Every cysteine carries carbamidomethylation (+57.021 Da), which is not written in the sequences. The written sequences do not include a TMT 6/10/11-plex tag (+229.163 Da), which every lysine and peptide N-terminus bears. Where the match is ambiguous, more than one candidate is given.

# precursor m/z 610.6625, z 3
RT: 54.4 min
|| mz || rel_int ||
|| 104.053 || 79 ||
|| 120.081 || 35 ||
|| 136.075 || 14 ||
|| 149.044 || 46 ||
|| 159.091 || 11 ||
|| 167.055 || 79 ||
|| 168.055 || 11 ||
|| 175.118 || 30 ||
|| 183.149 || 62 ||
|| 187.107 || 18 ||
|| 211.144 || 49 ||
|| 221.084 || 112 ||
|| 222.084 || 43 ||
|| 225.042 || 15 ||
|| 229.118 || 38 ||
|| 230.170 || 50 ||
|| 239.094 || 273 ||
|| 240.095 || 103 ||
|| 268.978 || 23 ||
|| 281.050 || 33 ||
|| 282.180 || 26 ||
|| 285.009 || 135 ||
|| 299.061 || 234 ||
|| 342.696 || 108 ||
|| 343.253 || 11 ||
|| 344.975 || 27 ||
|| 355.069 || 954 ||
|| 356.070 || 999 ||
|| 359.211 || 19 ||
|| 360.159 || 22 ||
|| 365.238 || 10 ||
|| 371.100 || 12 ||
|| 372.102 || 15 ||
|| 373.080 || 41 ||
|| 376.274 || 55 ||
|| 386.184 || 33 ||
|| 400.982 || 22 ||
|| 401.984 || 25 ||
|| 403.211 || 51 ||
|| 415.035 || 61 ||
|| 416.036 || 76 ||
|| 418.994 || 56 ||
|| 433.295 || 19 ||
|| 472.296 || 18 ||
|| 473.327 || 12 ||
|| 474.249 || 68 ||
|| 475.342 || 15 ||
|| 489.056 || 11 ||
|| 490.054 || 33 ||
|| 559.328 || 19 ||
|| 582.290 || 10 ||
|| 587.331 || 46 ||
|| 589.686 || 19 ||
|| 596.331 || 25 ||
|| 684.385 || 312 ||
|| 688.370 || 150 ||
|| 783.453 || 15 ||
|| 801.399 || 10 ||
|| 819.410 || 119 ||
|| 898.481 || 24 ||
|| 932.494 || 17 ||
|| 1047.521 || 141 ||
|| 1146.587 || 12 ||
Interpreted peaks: 104.053 immonium M, 175.118 y1, 230.170 intact tag, 282.180 internal PLA, 342.696 y6++, 359.211 b1, 360.159 internal MLD, 386.184 y3-NH3, 403.211 y3, 472.296 b2, 474.249 y4, 559.328 b3, 587.331 y5, 684.385 y6, 688.370 b4, 783.453 y7, 801.399 b5-H2O, 819.410 b5, 898.481 y8, 932.494 b6, 1047.521 b7, 1146.587 b8
Top candidate: ELSEMLDVPLAPMR - very high
Molecular formula: C77[13C]4H137N18[15N]O24S2
Theoretical neutral mass: 1828.9630 Da
Backbone bonds with an ion: 12 of 13
Source protein: GntR family transcriptional regulator (DQK91_20485, A0A6P1ZBS5)
Protein positions: 33-46
Taxon: Oceanidesulfovibrio marinus
Observed mass: 1828.966 Da

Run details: Derived from Oceanidesulfovibrio marinus. Experimental condition: run type: fraction series; strain: CS1; material: cells. Proteolysis was carried out with trypsin. Instrument and fragmentation method: Q Exactive Plus, HCD.